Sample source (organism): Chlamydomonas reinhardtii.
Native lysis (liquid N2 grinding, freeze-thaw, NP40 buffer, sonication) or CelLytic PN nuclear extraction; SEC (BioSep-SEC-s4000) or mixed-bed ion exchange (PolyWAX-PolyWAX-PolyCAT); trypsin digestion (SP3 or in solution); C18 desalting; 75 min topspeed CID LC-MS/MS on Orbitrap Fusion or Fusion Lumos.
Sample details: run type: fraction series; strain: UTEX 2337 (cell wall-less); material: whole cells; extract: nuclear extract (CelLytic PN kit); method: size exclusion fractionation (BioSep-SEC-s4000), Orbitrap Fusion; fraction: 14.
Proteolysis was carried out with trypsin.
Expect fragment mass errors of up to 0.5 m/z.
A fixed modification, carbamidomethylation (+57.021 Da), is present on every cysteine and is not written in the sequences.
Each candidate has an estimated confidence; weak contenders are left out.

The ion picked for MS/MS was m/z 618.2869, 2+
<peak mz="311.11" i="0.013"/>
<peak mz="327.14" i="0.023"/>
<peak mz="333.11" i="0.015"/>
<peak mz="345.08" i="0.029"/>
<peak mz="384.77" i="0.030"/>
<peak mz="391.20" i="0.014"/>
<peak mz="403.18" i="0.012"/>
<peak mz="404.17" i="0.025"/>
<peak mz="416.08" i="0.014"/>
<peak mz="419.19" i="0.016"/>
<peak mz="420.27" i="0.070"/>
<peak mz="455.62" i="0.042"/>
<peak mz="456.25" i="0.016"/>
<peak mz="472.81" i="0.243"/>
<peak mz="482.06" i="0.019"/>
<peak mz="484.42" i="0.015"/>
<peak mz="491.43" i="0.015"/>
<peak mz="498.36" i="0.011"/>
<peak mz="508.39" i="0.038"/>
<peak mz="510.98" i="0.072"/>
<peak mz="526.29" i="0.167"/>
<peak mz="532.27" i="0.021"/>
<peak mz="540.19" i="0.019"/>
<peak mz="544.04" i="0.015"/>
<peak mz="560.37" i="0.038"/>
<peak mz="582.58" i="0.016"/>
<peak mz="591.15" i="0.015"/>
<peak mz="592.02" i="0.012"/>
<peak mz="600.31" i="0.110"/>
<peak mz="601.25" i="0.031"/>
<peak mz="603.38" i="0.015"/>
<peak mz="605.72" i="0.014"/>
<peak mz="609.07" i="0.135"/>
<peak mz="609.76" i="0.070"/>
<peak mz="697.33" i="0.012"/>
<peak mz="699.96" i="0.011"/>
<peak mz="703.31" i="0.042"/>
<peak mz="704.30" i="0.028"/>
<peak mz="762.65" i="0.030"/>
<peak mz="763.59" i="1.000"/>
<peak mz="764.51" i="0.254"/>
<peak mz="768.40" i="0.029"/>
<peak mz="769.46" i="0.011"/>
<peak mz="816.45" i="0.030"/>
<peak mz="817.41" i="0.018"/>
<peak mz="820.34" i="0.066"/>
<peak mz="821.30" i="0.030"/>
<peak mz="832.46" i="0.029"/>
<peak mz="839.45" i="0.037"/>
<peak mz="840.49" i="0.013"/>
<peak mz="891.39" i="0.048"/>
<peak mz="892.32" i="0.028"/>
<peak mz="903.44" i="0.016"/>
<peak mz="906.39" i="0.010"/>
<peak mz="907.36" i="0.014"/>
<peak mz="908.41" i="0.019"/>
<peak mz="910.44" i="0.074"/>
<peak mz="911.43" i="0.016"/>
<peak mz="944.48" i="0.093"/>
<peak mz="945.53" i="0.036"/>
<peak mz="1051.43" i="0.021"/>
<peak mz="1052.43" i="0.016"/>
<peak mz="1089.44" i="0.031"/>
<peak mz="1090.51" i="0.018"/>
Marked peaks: y3+ +AWK at 404.17 | y4+ +Q at 532.27 | y6+ +CA at 763.59 | y7+ +G at 820.34 | y8+ +A at 891.39 | y9+ +C at 1051.43 | y9++ at 526.29 | b3+ +ALC at 345.08 | b7+ at 704.30 | b8+ +Q at 832.46 | b10+ +AW at 1089.44 | b3-H2O+ at 327.14 | prec-H2O++ at 609.07 | y6+ isotope at 764.51 | y7+ isotope at 821.30 | y8+ isotope at 892.32 | y9+ isotope at 1052.43 | b10+ isotope at 1090.51
Hits:
  ALCAGCAQAWK	high, 99%
Error: +0.4 ppm
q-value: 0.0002
From protein: Flagellar associated protein (CHLRE_12g544450v5, A0A2K3D6N5)
Organism: Chlamydomonas reinhardtii
Neutral mass: 1234.559 Da